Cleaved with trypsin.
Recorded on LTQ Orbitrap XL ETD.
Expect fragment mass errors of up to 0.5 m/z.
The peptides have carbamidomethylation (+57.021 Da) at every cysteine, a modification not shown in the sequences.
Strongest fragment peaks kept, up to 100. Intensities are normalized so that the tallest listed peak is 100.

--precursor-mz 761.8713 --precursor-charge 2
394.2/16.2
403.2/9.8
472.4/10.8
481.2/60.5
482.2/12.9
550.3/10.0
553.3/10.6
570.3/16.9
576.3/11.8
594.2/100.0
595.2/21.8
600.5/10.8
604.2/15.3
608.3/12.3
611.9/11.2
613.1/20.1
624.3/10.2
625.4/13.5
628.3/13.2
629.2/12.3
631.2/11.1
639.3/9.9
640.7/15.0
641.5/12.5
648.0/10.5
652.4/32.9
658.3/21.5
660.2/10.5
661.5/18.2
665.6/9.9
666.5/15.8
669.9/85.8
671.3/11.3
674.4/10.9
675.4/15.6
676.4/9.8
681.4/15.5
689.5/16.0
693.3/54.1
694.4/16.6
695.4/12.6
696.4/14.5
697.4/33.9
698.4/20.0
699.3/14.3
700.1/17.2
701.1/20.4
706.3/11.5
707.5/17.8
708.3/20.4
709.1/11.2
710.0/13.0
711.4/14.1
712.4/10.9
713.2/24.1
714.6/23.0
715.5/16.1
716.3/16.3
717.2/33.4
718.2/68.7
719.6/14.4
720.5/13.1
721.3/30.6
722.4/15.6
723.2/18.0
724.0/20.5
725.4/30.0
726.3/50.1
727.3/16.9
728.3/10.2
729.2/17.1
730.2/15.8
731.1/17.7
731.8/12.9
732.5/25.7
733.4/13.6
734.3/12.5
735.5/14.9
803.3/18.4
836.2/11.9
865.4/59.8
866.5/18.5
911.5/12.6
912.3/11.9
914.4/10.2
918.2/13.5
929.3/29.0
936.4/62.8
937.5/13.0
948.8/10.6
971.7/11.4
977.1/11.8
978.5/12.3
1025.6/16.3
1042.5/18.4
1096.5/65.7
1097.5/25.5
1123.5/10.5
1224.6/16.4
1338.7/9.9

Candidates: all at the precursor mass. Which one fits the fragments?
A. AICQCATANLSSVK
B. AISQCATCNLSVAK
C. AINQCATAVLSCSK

C, that is, AINQCATAVLSCSK.

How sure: 0.98
Ion assignments:
m/z 394.2: y3
m/z 481.2: y4
m/z 482.2: y4 13C
m/z 570.3: b5-NH3
m/z 594.2: y5
m/z 595.2: y5 13C
m/z 658.3: b6
m/z 669.9: y12++
m/z 693.3: y6
m/z 694.4: y6 13C
m/z 726.3: y13++
m/z 865.4: y8
m/z 866.5: y8 13C
m/z 936.4: y9
m/z 937.5: y9 13C
m/z 1042.5: b10
m/z 1096.5: y10
m/z 1097.5: y10 13C
m/z 1224.6: y11